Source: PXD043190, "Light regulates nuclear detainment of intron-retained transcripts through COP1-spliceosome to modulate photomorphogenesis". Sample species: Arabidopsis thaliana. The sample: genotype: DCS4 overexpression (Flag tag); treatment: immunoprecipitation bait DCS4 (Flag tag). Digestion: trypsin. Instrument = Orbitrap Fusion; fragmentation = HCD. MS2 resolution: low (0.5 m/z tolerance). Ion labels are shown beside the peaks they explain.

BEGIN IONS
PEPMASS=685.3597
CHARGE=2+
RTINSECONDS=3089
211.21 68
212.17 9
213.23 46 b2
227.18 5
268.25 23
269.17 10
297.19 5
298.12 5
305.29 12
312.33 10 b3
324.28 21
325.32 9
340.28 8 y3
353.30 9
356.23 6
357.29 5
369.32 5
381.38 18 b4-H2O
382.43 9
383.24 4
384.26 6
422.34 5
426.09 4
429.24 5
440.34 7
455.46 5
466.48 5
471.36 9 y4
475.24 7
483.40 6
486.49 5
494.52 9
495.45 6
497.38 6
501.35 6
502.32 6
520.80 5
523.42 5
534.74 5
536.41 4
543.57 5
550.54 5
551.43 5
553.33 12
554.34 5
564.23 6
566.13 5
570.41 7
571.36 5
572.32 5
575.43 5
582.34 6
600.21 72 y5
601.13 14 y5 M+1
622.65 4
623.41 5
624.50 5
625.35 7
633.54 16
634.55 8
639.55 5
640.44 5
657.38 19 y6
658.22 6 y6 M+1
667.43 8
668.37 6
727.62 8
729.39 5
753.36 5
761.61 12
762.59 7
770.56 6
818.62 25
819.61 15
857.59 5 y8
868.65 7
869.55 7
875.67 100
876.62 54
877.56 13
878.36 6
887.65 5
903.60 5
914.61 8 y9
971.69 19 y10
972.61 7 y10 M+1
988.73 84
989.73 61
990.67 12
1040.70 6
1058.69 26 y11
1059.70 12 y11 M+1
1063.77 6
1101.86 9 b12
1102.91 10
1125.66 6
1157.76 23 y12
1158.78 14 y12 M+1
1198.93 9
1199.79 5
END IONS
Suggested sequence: VIVSGGSIGEMALH 0.99
Modifications: none; Monoisotopic mass: 1368.7071 Da; Precursor error: -1.7 ppm; Share of listed intensity explained: 26%; Source protein: T-complex protein 1 subunit theta (CCT8, Q94K05); Protein positions: 293-306; Species: Arabidopsis thaliana; Peptide ends: one end was not made by the enzyme